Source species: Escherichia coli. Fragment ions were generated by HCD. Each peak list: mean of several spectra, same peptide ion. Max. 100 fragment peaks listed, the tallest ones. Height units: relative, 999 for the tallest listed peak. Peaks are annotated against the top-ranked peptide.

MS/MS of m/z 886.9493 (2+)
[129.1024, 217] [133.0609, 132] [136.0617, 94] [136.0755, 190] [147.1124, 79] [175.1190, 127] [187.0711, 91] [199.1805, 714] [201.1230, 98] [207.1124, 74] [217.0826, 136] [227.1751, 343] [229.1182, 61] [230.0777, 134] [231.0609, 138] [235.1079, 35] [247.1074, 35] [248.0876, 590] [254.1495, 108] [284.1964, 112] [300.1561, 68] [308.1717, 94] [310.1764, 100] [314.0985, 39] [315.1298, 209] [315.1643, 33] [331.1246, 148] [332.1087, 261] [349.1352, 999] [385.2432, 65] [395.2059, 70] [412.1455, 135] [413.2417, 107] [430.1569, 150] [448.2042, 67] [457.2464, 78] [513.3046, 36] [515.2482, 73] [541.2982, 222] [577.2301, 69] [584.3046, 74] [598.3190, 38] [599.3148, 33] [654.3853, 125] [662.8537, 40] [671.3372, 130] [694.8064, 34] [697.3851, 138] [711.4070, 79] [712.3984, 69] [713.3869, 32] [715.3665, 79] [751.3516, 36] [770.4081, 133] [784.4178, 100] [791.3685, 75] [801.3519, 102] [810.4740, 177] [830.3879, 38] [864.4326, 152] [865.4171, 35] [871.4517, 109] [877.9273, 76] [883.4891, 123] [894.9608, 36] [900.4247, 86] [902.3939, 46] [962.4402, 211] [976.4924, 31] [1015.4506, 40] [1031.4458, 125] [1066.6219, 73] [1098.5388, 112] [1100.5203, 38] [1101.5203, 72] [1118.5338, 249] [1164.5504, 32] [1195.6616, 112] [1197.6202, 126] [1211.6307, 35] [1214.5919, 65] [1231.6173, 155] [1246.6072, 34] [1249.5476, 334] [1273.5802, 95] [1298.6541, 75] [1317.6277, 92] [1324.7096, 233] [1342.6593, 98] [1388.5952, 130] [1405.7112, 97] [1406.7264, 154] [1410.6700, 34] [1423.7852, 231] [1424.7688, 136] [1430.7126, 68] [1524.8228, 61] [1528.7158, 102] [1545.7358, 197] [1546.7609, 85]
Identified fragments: 133.0609 -> y1; 248.0876 -> y2; 349.1352 -> y3; 448.2042 -> y4; 962.4402 -> y8; 1118.5338 -> y10; 1231.6173 -> y11; 227.1751 -> b2; 284.1964 -> b3; 413.2417 -> b4; 712.3984 -> b7; 1424.7688 -> b13; 230.0777 -> y2-H2O; 231.0609 -> y2-NH3; 331.1246 -> y3-H2O; 332.1087 -> y3-NH3; 1100.5203 -> y10-H2O; 1101.5203 -> y10-NH3; 1214.5919 -> y11-NH3; 1342.6593 -> y12-H2O; 1528.7158 -> y14-H2O; 199.1805 -> a2; 385.2432 -> a4; 187.0711 -> internal GE; 201.1230 -> internal VT; 217.0826 -> internal TN(+0.98); 229.1182 -> internal EV; 300.1561 -> internal IGE; 515.2482 -> internal KQEE
Proposed peptides: {"IIGEQ(+0.98)LGVKQEEVTN(+0.98)N": "moderate", "IIGEQLGVKQEEVTN(+0.98)N(+0.98)": "very low"}
Same sequence; the site is what is uncertain.
Source protein: Acyl carrier protein (acpP, P0A6A8)
Location: 11-26